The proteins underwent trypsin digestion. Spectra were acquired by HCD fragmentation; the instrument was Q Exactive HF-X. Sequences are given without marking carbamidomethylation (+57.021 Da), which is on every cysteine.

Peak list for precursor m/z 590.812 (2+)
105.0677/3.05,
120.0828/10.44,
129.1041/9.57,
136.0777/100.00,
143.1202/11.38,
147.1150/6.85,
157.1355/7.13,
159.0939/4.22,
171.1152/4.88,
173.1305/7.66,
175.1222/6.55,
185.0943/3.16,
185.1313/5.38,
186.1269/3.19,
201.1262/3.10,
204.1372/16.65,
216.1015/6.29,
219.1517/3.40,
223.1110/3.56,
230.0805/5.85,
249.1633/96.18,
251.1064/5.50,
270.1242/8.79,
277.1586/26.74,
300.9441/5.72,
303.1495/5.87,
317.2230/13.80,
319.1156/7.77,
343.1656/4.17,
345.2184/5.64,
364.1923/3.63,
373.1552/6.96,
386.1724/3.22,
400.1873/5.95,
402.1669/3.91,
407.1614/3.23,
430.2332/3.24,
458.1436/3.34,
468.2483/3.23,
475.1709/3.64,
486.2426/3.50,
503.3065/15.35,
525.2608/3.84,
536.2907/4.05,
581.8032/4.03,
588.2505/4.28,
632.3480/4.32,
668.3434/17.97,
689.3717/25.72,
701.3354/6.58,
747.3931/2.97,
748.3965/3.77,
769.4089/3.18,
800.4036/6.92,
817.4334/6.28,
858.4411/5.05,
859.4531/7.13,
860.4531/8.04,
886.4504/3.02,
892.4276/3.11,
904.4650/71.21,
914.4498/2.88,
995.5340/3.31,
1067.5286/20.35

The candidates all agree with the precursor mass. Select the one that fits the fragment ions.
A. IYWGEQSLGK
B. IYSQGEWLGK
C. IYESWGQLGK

It's B: IYSQGEWLGK. Matched b and y ions per candidate: 6 for A, 11 for B and 6 for C.

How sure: 99%
Interpreted peaks:
m/z 147.1150: y1
m/z 204.1372: y2
m/z 317.2230: y3
m/z 503.3065: y4
m/z 632.3480: y5
m/z 689.3717: y6
m/z 817.4334: y7
m/z 904.4650: y8
m/z 1067.5286: y9
m/z 277.1586: b2
m/z 364.1923: b3
m/z 129.1041: y1-H2O
m/z 186.1269: y2-H2O
m/z 800.4036: y7-NH3
m/z 886.4504: y8-H2O
m/z 525.2608: y9-H2O++
m/z 249.1633: a2
m/z 581.8032: p-H2O++
m/z 143.1202: LG-CO internal
m/z 171.1152: LG internal
m/z 216.1015: SQ internal
m/z 223.1110: YS-CO internal
m/z 251.1064: YS internal
m/z 373.1552: GEW internal
m/z 402.1669: SQGE internal
m/z 486.2426: GEWL internal
m/z 136.0777: imm(Y)
m/z 159.0939: imm(W)